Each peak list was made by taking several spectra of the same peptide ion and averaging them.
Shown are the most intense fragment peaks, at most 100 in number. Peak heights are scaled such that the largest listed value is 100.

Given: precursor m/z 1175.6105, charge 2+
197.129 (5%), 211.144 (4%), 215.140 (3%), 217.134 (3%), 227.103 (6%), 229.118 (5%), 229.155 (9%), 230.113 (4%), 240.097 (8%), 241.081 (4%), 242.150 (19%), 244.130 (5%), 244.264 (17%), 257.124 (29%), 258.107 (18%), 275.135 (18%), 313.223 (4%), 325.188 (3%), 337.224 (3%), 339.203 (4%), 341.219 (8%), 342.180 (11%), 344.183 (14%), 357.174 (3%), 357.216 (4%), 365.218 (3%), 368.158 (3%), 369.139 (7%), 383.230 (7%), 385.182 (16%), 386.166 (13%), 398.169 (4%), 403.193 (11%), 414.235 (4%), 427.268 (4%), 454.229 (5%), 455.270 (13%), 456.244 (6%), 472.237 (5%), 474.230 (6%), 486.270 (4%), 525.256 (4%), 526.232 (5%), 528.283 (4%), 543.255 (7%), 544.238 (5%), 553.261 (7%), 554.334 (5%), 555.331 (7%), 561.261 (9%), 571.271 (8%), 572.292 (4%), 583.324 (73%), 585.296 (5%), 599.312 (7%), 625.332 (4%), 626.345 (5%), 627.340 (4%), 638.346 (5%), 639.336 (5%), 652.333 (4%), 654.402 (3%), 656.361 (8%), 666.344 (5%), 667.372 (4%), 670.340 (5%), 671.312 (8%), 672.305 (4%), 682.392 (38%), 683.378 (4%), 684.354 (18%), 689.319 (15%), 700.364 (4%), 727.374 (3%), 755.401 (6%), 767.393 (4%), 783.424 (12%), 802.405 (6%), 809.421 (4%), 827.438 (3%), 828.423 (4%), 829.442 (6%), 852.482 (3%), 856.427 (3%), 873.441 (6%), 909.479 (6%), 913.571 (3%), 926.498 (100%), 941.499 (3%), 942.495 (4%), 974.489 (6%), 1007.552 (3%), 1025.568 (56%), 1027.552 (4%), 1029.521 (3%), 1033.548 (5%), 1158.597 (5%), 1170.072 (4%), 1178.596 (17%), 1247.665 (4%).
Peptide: GALVDDIVYTI[Dioxidation]ALTAIQSAQQQ
Confidence: very strong
Not ruled out: nothing close
PTMs: dioxidation on I11; Chemical formula: C102H168N26O37; Theoretical neutral mass: 2349.2064 Da
Assignments:
257.124 y2-H2O
242.150 b3
684.354 b7
275.135 y2
258.107 y2-NH3
385.182 y3-H2O
689.319 y6
386.166 y3-NH3
783.424 b8
403.193 y3
561.261 y5
656.361 a7
341.219 b4
671.312 y6-H2O
571.271 b6
553.261 b6-H2O
543.255 y5-H2O
802.405 y7
974.489 y9
456.244 b5
873.441 y8
474.230 y4
666.344 b7-H2O
544.238 y5-NH3
313.223 a4
672.305 y6-H2O isotope
357.216 internal-ALTA
414.235 internal-TAIQ
1029.521 b10-H2O

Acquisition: Sample source (organism): Escherichia coli. Fragmentation was carried out by HCD.